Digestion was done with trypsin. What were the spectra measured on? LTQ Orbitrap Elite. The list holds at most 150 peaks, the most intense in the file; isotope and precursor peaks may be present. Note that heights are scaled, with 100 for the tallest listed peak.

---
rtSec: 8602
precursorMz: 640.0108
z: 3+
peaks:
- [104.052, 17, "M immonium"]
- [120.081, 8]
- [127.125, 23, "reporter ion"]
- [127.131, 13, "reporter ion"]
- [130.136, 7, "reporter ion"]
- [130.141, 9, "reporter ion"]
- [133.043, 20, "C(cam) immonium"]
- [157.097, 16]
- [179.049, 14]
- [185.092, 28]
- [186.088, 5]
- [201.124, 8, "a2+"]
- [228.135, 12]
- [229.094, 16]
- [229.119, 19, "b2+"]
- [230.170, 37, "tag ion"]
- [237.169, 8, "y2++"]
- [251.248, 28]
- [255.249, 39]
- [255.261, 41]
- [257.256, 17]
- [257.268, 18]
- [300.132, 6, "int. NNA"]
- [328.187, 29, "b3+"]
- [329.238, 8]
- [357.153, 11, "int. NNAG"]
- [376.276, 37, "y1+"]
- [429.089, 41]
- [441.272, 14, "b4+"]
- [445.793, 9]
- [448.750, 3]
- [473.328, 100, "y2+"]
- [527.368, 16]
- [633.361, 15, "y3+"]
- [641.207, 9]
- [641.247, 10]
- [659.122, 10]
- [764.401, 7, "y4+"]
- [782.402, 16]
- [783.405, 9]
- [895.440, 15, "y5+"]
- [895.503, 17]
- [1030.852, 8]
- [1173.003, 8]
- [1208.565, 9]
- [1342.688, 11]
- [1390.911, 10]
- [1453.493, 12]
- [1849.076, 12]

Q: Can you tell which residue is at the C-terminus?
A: K (lysine).

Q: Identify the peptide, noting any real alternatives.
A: LDVLINNAGIMMC(cam)PK(tmt)
Match probability: 99%

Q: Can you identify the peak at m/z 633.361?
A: m/z 633.361 represents y3+, namely the last 3 residues (CPK), charge 1+.

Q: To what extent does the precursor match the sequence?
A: The theoretical m/z is 640.0102, which gives an error of +0.9 ppm.

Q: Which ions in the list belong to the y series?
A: y1, y2, y3, y4 and y5.